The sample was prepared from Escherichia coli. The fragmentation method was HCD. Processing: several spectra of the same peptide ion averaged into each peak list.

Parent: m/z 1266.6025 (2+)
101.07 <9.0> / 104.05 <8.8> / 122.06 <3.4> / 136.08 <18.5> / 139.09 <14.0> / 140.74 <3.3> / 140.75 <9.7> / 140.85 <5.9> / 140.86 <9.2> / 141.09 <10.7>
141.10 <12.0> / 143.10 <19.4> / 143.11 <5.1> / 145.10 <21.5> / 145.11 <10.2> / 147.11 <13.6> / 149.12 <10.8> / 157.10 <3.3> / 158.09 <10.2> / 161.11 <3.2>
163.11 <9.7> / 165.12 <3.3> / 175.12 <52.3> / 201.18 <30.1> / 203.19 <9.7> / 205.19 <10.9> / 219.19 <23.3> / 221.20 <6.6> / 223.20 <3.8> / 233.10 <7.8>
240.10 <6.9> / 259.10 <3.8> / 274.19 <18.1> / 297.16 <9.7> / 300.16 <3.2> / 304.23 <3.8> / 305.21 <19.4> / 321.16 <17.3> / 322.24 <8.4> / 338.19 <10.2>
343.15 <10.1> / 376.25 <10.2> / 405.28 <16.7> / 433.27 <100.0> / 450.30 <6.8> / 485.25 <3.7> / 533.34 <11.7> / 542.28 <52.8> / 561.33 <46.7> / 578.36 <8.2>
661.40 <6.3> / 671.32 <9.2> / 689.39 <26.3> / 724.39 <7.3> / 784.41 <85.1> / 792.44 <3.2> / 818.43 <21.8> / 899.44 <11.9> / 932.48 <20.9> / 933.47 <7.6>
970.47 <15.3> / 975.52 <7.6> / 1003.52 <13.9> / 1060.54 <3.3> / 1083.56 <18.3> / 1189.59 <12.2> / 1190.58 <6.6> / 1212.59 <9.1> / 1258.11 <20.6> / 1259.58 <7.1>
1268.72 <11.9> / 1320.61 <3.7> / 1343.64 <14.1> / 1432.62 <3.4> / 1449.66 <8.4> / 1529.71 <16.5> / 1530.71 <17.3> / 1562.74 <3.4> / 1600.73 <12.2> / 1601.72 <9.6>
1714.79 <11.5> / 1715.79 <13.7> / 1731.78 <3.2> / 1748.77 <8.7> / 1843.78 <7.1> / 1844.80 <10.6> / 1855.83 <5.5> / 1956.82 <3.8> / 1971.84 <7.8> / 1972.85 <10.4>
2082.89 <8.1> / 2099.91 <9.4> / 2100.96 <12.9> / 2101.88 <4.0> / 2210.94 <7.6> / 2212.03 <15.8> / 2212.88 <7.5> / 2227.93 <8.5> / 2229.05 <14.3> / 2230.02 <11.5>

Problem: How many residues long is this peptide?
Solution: A total of 19 residues.

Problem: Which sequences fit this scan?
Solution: (itraq8)-QQQENAGEMELADLEGFYR, very high, 99%

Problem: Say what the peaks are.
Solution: 101.07 = Q immonium; 104.05 = M immonium; 136.08 = Y immonium; 158.09 = y1-17; 175.12 = y1; 300.16 = internal LAD; 305.21 = whole tag; 321.16 = y2-17; 338.19 = y2; 405.28 = a1; 433.27 = b1; 485.25 = y3; 533.34 = a2; 542.28 = y4; 561.33 = b2; 661.40 = a3; 671.32 = y5; 689.39 = b3; 784.41 = y6; 818.43 = b4; 899.44 = y7; 932.48 = b5; 970.47 = y8; 975.52 = a6; 1003.52 = b6; 1060.54 = b7; 1083.56 = y9; 1189.59 = b8; 1212.59 = y10; 1258.11 = precursor-17^2; 1320.61 = b9; 1343.64 = y11; 1432.62 = b10-17; 1449.66 = b10; 1529.71 = y13; 1530.71 = y13 13C; 1562.74 = b11; 1600.73 = y14; 1601.72 = y14 13C; 1714.79 = y15; 1715.79 = y15 13C; 1731.78 = b13-17; 1748.77 = b13; 1843.78 = y16; 1844.80 = y16 13C; 1971.84 = y17; 1972.85 = y17 13C; 2082.89 = y18-17; 2099.91 = y18

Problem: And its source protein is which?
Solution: Arginine--tRNA ligase (argS, P11875), residues 176 to 194.

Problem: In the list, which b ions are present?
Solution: b1, b2, b3, b4, b5, b6, b7, b8, b9, b10, b11 and b13.

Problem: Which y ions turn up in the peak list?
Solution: y1, y2, y3, y4, y5, y6, y7, y8, y9, y10, y11, y13, y14, y15, y16, y17 and y18.